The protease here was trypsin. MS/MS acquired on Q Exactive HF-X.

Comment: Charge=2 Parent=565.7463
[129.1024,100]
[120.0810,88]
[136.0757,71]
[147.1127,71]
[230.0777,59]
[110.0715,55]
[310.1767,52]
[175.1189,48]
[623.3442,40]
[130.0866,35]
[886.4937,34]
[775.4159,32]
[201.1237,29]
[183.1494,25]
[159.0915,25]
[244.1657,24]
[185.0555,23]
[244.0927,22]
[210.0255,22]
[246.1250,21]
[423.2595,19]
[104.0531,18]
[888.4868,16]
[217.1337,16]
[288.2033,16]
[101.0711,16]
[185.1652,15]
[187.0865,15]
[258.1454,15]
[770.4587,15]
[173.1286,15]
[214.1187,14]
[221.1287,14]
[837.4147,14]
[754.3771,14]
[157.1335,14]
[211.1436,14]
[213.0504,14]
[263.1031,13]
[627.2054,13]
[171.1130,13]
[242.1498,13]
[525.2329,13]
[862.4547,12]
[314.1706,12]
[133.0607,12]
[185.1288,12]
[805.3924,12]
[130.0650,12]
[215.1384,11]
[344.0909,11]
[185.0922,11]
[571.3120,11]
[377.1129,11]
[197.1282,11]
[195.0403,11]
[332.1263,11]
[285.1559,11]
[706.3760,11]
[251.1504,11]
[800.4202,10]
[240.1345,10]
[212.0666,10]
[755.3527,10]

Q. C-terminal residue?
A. Residue: lysine (K).

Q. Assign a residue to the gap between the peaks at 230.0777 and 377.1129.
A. Gap 147.0352: methionine (M) with oxidation, residue mass 147.0354.

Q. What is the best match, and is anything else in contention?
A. DNM[Oxidation]MAEIYK [0.95]

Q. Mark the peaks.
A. 147.11 y1, 310.18 y2, 423.26 y3, 623.34 y5, 754.38 y6, 230.08 b2, 377.11 b3, 129.10 y1-H2O, 130.09 y1-NH3, 837.41 y7-CH4SO, 212.07 b2-H2O, 213.05 b2-NH3, 314.17 internal AEI, 332.13 internal MAE, 104.05 imm M, 136.08 imm Y

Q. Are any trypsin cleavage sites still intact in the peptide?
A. None present.